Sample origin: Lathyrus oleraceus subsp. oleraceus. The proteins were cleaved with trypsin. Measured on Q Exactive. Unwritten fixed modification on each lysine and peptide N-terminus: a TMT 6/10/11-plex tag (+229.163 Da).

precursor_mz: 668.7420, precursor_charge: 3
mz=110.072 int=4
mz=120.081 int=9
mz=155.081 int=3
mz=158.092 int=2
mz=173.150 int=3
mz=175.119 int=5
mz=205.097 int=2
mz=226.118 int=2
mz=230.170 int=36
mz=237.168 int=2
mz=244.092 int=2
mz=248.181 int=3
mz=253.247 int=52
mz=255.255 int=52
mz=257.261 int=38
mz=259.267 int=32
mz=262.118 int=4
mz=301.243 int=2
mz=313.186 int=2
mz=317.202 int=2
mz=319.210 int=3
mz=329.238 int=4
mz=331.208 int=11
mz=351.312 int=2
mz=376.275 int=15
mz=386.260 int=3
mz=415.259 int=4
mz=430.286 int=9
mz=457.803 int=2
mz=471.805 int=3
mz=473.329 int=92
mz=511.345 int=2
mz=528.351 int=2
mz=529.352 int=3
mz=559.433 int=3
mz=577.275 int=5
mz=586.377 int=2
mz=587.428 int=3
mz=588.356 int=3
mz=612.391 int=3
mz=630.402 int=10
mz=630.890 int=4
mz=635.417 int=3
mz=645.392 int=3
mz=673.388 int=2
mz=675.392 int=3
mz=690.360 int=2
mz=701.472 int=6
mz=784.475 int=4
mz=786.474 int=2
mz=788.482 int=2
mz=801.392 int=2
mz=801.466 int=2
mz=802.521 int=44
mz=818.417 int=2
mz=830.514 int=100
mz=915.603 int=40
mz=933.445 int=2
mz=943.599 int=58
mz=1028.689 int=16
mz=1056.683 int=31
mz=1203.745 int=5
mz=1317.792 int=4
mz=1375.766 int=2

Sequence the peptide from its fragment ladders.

The precursor appears at m/z 668.7420 with charge 3+; its neutral mass is 2003.204 Da.

Reading the y ions from the C-terminus, with water plus a proton (19.018) as the start:
y1 376.275: +357.257 = K(+229.16)
y2 473.329: +97.054 = P
y3 588.356: +115.027 = D
y(n) 801.466: +213.110 = possibly G + R, or N + V
Last y ion to whole peptide (MH+): 1202.75 = an unread stretch

From the N-terminus, the b series, with one proton (1.007) as its origin:
b1 587.428: +586.421 = K(+229.16) with the terminal +229.16
b(n) 701.472: +114.044 = a mass that would fit N, or G + G
b(n) 830.514: +129.042 = E
b(n) 943.599: +113.085 = L/I
b(n) 1056.683: +113.084 = L/I
b(n) 1203.745: +147.062 = F
b(n) 1317.792: +114.047 = a mass that would fit N, or G + G

From b 1317.792, y 588.356 and the neutral mass: 99.07 = V

What the steps support is K[114.044 Da]ELLF[114.047 Da]VDPK; they leave the rest open. L stands for leucine or isoleucine, which have the same mass.

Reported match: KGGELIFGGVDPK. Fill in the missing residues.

- GG: calculated 114.043, observed 114.044
- GG: calculated 114.043, observed 114.047
Its calculated mass is 2003.202 Da, and the precursor gives 2003.204.

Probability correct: 99%
Annotation:
mz,ion
120.081,imm(F)
205.097,internal FG
230.170,intact tag
237.168,y2^2
244.092,internal GGE
262.118,internal FGG
376.275,y1
473.329,y2
559.433,a1
587.428,b1
588.356,y3
630.890,b8^2
701.472,b3
801.466,y6
802.521,a4
830.514,b4
915.603,a5
943.599,b5
1028.689,a6
1056.683,b6
1203.745,b7
1317.792,b9
Probable co-eluting peptide: VTVTPGATDDQIMDGVR [z=3] - y1 175.119, y3 331.208, b2 430.286, b3 529.352, y5 577.275, b4 630.402, y6 690.360, b6 784.475, y7 818.417, y8 933.445